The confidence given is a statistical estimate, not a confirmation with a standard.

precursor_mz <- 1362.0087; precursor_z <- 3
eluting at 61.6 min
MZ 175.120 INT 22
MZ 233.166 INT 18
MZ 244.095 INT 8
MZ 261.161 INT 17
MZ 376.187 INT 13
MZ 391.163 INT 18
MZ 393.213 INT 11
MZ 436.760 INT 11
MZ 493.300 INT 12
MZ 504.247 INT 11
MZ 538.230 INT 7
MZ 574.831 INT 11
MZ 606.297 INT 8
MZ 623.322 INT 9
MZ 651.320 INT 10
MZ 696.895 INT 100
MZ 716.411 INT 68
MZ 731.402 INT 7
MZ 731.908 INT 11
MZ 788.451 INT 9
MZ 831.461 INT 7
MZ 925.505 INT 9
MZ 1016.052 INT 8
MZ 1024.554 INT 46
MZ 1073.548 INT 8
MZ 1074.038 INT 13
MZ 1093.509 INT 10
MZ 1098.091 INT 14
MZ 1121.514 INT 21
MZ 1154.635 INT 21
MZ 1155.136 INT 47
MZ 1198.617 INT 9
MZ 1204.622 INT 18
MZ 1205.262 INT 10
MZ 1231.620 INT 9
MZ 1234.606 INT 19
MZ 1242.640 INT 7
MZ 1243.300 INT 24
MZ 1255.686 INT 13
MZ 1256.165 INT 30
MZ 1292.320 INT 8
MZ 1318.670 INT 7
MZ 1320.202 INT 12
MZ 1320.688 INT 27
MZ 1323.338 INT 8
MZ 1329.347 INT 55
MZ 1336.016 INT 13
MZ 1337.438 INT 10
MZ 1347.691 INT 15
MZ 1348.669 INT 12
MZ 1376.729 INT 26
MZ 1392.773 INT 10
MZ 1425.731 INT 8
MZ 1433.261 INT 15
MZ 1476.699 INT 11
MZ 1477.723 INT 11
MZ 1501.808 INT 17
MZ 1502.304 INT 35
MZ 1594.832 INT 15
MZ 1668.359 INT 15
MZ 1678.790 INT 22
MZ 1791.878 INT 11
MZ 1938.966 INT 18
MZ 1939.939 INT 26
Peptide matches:
1. LFDQFFGEHLLESDLFPTSTSLS[Phospho]PFYLRPPSFLR: 95%
Mods: phosphorylation on S23; Calculated mass: 4082.9860 Da; Precursor error: +4.5 ppm; Bonds covered: 17 of 33; From protein: Alpha-crystallin B chain (CRYAB, P02511); Position in protein: 23-56; Precursor neutral mass: 4083.004 Da; Order not fixed by the main ion series: L1-F2, F6-H9, S13-D14, P17-S23, P24-F25, P29-L33
Ions assigned: y1 = 175.120 | a2 = 233.166 | internal-DQ = 244.095 | b2 = 261.161 | b3 = 376.187 | internal-FDQ = 391.163 | y7++ = 436.760 | y8++ = 493.300 | b4 = 504.247 | internal-FDQF = 538.230 | y9++ = 574.831 | a5 = 623.322 | b5 = 651.320 | y11++ = 696.895 | y6 = 716.411 | y12-H3PO4++ = 731.402 | y12-H3PO4++ 13C = 731.908 | y14-H3PO4++ = 831.461 | y16-H3PO4++ = 925.505 | y18-H3PO4++ = 1024.554 | y18++ = 1073.548 | a9 = 1093.509 | y19-H3PO4++ = 1098.091 | b9 = 1121.514 | y20-H3PO4++ = 1154.635 | y20-H3PO4++ 13C = 1155.136 | b10 = 1234.606 | y23-H3PO4++ = 1320.202 | prec-H3PO4+++ = 1329.347 | b11 = 1347.691 | y24-H3PO4++ = 1376.729 | y11 = 1392.773 | y24++ = 1425.731 | y25-H3PO4++ = 1433.261 | b12 = 1476.699 | y26-H3PO4++ = 1501.808 | y26-H3PO4++ 13C = 1502.304 | y28-H3PO4++ = 1594.832 | y29-H3PO4++ = 1668.359 | b14 = 1678.790 | b15 = 1791.878

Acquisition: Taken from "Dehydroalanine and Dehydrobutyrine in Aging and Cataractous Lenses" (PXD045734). The sample was sourced from Homo sapiens. The sample: material: lens fiber cells; extract: urea-insoluble fraction; lens region: inner nucleus. Digestion enzyme: trypsin. Instrument: Q Exactive, HCD.